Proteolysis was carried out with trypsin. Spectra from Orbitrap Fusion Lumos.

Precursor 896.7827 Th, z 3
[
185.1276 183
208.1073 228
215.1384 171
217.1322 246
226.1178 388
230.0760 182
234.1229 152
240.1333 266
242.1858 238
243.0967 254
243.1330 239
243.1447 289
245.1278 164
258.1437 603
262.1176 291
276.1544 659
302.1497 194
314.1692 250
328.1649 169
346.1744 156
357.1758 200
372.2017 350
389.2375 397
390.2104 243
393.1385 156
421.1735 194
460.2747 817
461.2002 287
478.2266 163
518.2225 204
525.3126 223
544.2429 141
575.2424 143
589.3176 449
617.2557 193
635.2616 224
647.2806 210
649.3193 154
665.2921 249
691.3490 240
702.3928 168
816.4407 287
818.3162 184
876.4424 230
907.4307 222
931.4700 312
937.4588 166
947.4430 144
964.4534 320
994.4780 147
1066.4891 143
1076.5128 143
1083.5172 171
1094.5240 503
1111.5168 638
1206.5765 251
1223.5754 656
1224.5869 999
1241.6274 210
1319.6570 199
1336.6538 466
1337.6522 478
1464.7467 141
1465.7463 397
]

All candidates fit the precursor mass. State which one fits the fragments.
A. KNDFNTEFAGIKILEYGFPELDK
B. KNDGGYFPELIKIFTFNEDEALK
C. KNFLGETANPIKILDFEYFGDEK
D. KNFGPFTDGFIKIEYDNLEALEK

Select D (KNFGPFTDGFIKIEYDNLEALEK).

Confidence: high
Fragment matches: {"b11": 1224.5869, "y4": 460.2747, "y2": 276.1544, "y10": 1223.5754, "b10": 1111.5168, "y2-H2O": 258.1437, "y9": 1094.5240, "y11 13C": 1337.6522, "y11": 1336.6538, "y5": 589.3176, "y3": 389.2375, "b2-NH3": 226.1178, "b3-H2O": 372.2017, "b9": 964.4534, "y8": 931.4700, "internal NF": 262.1176, "b2": 243.1447, "internal PFTD": 461.2002, "y7": 816.4407, "b11-H2O": 1206.5765, "internal LEA": 314.1692, "internal PFTDGF": 665.2921, "internal PF-CO": 217.1322, "b3": 390.2104, "b6": 691.3490, "internal IE": 243.1330, "internal IK": 242.1858, "b8": 907.4307, "internal PFTDG": 518.2225, "internal NLE": 357.1758, "internal FGP": 302.1497, "internal AL": 185.1276, "internal DN": 230.0760, "a10": 1083.5172, "internal IE-CO": 215.1384, "internal PFT-H2O": 328.1649, "y6": 702.3928, "internal PF": 245.1278, "internal PFT": 346.1744, "internal YDN": 393.1385, "internal NF-CO": 234.1229, "y9-H2O": 1076.5128, "y12": 1464.7467}